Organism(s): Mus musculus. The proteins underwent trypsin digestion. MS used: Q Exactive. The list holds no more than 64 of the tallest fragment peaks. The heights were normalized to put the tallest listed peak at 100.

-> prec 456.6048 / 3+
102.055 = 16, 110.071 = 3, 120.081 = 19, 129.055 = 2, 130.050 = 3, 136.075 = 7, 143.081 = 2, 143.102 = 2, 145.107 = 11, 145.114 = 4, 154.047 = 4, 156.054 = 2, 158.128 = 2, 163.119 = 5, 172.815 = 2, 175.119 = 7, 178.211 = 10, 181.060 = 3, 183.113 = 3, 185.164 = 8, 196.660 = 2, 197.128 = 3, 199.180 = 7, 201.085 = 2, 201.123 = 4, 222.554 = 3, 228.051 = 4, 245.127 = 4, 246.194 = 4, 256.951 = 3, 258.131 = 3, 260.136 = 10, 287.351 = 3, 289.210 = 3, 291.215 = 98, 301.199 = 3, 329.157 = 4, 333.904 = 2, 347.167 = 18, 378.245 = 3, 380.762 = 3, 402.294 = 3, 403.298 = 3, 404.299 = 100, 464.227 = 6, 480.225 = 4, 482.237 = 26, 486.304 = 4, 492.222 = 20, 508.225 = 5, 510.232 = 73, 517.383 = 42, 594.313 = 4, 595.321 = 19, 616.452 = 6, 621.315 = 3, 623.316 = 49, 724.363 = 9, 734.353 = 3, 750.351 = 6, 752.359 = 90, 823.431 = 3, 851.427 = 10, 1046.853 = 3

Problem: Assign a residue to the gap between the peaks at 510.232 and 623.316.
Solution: A difference of 113.084 is observed; it matches leucine or isoleucine (L/I), residue mass 113.084.

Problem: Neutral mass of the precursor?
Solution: 1366.793 Da; that is (m/z − 1.00728) times 3.

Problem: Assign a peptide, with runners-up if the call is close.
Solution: [+144.1021]-N[+0.9840]SYLEVLLK[+144.1021]
Match confidence: high, 99%

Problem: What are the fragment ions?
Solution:
ion	m/z
y1	291.22
y2	404.30
y3	517.38
y4	616.45
b1	260.14
b2	347.17
b3	510.23
b4	623.32
b5	752.36
b6	851.43
b2-18	329.16
b3-18	492.22
b5-18	734.35
a3	482.24
a4	595.32
a5	724.36
a6	823.43
imm(E)	102.06
imm(Y)	136.08